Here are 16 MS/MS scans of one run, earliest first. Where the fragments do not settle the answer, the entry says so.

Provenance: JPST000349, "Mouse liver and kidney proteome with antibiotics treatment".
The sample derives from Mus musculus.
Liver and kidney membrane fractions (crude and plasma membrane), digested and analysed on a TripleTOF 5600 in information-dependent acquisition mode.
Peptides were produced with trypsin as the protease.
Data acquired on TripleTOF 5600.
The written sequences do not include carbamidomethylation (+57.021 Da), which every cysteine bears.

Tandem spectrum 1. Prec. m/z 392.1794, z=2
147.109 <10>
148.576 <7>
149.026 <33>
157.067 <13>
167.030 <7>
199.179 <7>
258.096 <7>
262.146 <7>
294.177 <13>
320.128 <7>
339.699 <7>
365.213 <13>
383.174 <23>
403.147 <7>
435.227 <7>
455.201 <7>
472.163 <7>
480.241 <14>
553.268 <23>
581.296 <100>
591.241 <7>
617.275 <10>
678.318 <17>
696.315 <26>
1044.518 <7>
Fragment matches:
581.296  y5
696.315  y6
383.174  p-H2O^2
678.318  y6-H2O
480.241  y4
294.177  y2
365.213  y3
147.109  y1
472.163  b5-H2O
Top candidate: SDTDAFK - 99%

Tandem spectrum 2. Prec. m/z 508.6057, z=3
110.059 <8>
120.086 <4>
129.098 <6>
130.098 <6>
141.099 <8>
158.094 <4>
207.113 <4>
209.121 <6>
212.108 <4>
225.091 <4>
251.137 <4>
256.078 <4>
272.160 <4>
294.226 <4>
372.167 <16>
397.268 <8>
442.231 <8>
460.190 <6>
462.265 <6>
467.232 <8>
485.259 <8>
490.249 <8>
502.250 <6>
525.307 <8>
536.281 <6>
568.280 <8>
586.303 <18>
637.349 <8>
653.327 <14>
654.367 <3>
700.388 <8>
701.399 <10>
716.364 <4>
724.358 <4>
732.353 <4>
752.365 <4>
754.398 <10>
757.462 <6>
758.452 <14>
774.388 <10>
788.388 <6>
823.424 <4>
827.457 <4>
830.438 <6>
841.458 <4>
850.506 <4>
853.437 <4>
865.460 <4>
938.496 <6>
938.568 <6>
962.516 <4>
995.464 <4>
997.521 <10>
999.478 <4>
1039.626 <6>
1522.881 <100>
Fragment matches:
586.303  b5
372.167  b3
467.232  b4-H2O
485.259  b4
525.307  y4
568.280  b5-H2O
938.496  y8
207.113  a2
752.365  b7-H2O
841.458  y7
853.437  b8-H2O
999.478  b9
Top candidate: FSHITPSTQQHLK - 90%

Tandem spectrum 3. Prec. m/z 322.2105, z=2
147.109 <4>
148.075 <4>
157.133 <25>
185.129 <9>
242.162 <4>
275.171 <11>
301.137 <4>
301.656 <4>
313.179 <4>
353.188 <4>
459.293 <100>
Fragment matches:
459.293  y5
157.133  a2
275.171  y3
185.129  b2
Top candidate: ALALGAK - 85%; else ALAIGAK - 5%

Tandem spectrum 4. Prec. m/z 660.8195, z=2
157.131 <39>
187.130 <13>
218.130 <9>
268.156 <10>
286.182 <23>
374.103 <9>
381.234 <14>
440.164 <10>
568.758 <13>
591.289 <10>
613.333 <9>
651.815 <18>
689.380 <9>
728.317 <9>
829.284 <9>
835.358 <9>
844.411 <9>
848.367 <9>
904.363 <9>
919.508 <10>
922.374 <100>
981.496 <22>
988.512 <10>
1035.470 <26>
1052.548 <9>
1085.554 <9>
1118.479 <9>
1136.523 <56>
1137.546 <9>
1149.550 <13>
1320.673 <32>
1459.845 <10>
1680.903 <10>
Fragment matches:
922.374  y7
1136.523  y9
157.131  a2
1035.470  y8
286.182  b3
651.815  p-H2O^2
568.758  y9^2
591.289  y4
835.358  y6
904.363  y7-H2O
1118.479  y9-H2O
Top candidate: AITISEDEEWK - 99%

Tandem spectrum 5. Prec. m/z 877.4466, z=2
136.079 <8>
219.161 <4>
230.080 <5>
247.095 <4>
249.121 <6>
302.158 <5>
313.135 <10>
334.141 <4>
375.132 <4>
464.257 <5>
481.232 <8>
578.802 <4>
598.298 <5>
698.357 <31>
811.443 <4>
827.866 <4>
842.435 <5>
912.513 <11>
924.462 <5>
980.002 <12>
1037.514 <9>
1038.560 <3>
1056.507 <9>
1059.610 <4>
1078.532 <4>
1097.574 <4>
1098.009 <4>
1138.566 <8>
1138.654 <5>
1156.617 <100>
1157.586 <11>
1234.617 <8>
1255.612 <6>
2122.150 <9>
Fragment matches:
1156.617  y10
698.357  y6
249.121  int FT
598.298  b5
334.141  b3-H2O
578.802  y10^2
811.443  y7
Top candidate: YTSFVPFTIPHSTTR - 60%

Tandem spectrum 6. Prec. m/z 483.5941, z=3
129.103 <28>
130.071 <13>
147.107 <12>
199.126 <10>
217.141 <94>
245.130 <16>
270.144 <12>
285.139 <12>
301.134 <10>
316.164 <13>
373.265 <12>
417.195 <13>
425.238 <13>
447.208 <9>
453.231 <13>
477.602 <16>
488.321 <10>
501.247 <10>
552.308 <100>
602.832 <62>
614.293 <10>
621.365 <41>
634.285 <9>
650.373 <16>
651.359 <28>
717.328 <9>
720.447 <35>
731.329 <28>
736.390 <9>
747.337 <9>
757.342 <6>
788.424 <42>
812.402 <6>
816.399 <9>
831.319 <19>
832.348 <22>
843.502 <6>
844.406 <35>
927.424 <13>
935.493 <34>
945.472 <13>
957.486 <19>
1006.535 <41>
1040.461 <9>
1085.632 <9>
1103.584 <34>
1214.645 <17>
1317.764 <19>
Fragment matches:
552.308  y9^2
217.141  a2
602.832  y10^2
788.424  y6
1006.535  y8
935.493  y7
1103.584  y9
129.103  y1-H2O
651.359  y5
245.130  b2
316.164  int PAF
270.144  int TPA
Top candidate: MLTPAFHYDILK - 99%

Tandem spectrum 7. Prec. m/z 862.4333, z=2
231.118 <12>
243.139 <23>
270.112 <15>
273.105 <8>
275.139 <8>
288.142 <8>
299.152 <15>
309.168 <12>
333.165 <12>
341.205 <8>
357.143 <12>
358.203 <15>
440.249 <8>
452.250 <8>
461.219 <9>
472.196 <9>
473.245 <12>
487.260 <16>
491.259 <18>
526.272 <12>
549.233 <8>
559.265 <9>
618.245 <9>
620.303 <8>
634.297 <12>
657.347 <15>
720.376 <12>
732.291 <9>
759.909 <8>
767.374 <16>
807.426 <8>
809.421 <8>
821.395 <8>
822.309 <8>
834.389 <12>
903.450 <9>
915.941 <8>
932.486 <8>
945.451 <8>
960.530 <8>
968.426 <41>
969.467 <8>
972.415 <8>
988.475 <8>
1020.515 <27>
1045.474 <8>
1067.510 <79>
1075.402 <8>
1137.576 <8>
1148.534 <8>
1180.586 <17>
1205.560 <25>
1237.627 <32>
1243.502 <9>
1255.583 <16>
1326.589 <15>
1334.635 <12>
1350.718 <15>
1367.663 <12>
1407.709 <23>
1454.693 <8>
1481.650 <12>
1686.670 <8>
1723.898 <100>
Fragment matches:
1067.510  y9
1237.627  y11
1407.709  y13
1180.586  y10
487.260  b5
657.347  b7
1350.718  y12
526.272  b6-H2O
357.143  b4-NH3
620.303  y5
821.395  y7
Top candidate: TSQGLGIVFSNGETWK - 90%

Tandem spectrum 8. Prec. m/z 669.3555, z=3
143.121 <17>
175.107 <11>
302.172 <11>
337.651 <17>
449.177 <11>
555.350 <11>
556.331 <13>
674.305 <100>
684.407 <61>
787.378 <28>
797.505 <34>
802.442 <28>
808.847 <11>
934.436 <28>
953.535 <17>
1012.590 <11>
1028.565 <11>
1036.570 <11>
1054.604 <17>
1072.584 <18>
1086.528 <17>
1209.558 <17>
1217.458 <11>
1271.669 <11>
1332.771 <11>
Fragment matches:
674.305  y5
684.407  b6
787.378  y6
934.436  y7
1072.584  b10
1209.558  y10
953.535  b9-H2O
1054.604  b10-H2O
337.651  y5^2
555.350  b5
1332.771  b12
Top candidate: RVSVLELSSTFLPQCNR - 90%

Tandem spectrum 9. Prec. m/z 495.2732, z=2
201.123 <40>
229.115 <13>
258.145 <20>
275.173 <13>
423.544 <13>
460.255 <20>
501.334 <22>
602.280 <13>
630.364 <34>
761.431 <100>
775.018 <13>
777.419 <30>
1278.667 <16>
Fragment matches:
761.431  y6
201.123  a2
501.334  y4
258.145  y2-NH3
229.115  b2
275.173  y2
602.280  b5
Top candidate: DIMELLQK - 95%

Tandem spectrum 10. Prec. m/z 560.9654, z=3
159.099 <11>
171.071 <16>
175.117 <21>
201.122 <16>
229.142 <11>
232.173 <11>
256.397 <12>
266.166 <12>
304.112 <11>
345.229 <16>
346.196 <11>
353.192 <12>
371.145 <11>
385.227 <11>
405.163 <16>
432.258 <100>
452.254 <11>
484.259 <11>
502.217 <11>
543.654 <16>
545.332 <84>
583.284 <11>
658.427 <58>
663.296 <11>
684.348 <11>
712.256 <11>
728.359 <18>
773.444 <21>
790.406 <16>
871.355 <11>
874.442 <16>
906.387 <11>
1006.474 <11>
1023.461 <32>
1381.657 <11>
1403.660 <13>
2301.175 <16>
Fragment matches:
432.258  y4
545.332  y5
658.427  y6
1023.461  b10
175.117  y1
773.444  y7
201.122  int SI
345.229  y3
304.112  int STD
Top candidate: VSISTMTSTDLLSAVR - 90%

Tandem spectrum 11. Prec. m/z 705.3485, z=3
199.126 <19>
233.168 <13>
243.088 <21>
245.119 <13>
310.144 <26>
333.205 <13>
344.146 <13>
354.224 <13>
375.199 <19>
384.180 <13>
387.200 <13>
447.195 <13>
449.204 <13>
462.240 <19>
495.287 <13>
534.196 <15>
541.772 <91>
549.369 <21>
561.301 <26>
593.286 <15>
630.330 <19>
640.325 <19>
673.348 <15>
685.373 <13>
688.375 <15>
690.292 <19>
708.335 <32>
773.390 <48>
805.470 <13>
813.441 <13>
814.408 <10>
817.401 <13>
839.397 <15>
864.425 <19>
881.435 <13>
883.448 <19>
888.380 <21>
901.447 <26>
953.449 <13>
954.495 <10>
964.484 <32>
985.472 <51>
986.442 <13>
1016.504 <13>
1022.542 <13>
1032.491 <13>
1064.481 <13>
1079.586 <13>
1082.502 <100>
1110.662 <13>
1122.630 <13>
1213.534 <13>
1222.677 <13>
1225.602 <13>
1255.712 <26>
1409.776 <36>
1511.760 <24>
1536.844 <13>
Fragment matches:
1082.502  y10
541.772  y10^2
985.472  y9
773.390  y7
561.301  y5
310.144  int PPD
375.199  y3
462.240  y4
640.325  b7-NH3
387.200  y7^2
Top candidate: AVASLNTPFMPPDPDVSPMK - 90%

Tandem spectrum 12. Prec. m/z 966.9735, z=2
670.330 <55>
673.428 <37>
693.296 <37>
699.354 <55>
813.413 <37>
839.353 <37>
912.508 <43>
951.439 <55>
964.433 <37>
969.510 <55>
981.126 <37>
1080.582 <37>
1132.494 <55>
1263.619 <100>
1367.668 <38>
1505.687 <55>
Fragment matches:
1263.619  y10
670.330  b6
969.510  y8
813.413  y6
964.433  b8
Top candidate: IAQDLEMYGVNYFEIK - 60%

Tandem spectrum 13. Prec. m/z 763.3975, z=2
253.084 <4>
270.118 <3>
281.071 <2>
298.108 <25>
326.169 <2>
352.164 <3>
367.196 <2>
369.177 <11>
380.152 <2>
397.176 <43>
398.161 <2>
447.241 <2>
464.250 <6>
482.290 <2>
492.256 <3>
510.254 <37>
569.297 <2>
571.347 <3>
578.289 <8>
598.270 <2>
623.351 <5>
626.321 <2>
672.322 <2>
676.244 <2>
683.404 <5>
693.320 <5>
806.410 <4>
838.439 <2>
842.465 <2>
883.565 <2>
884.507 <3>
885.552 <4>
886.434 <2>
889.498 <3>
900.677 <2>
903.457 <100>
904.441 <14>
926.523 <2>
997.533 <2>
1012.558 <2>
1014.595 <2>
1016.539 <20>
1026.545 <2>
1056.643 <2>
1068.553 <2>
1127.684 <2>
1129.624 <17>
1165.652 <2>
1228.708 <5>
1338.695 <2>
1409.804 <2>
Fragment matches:
903.457  b8
510.254  y4
1016.539  b9
623.351  y5
492.256  y4-H2O
926.523  y7
886.434  b8-NH3
Top candidate: EDGRAAFRLFESK - 85%

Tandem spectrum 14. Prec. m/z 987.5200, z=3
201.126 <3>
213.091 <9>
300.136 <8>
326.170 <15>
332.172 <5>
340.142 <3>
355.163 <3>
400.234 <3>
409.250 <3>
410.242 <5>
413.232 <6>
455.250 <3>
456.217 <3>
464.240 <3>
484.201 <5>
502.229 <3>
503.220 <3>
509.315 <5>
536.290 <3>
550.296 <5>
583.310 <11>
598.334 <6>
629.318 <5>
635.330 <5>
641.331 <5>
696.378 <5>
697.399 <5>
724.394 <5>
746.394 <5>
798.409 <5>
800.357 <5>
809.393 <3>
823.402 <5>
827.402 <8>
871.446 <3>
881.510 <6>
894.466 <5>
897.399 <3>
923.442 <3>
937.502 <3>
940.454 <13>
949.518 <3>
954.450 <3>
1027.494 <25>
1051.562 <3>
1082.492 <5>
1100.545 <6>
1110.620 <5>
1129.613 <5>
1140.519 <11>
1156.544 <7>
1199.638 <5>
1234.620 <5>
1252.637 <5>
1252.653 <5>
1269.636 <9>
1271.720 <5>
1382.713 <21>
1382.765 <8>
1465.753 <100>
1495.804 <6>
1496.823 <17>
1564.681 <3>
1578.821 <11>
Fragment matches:
1465.753  y13
1027.494  y9
1382.713  b14
326.170  int LPD
940.454  y8
1578.821  y14
583.310  b6
1269.636  b13
1495.804  b15
724.394  y6
635.330  b13^2
696.378  b7
1082.492  b11-NH3
1252.637  b13-NH3
409.250  y3
923.442  y8-NH3
Top candidate: GLFHGAIMQSGVALLPDLISDTSEVVYK - 90%

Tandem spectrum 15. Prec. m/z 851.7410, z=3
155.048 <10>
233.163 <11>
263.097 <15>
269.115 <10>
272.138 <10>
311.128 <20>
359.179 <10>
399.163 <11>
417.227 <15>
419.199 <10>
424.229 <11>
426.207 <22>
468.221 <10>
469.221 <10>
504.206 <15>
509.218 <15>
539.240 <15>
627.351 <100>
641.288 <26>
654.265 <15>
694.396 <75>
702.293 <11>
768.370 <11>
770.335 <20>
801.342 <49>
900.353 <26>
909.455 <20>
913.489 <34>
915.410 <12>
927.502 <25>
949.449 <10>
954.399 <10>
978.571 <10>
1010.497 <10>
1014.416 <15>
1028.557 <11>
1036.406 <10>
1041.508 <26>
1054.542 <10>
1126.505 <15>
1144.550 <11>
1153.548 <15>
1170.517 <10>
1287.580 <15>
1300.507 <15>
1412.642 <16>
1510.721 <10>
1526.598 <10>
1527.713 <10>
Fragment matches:
627.351  y5
801.342  b6
641.288  y11-NH3^2
1041.508  y9
909.455  y8-NH3
1412.642  y13
263.097  b2
417.227  y3
654.265  b5
272.138  y2-NH3
Top candidate: DFIDYFLINGGQEDGNQPLQNR - 90%

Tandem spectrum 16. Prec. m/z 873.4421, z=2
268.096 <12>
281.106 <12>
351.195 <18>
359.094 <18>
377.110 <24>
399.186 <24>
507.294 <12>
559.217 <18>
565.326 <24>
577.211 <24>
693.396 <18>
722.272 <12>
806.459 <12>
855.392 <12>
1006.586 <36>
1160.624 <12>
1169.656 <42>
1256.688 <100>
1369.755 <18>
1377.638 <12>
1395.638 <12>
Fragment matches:
1256.688  y11
1169.656  y10
1006.586  y9
377.110  b3
565.326  y5
351.195  y3
559.217  b5-H2O
359.094  b3-H2O
693.396  y6
1369.755  y12
1377.638  b12-H2O
722.272  b6-H2O
806.459  y7
Top candidate: DTCLSYSLLQTLFGK - 90%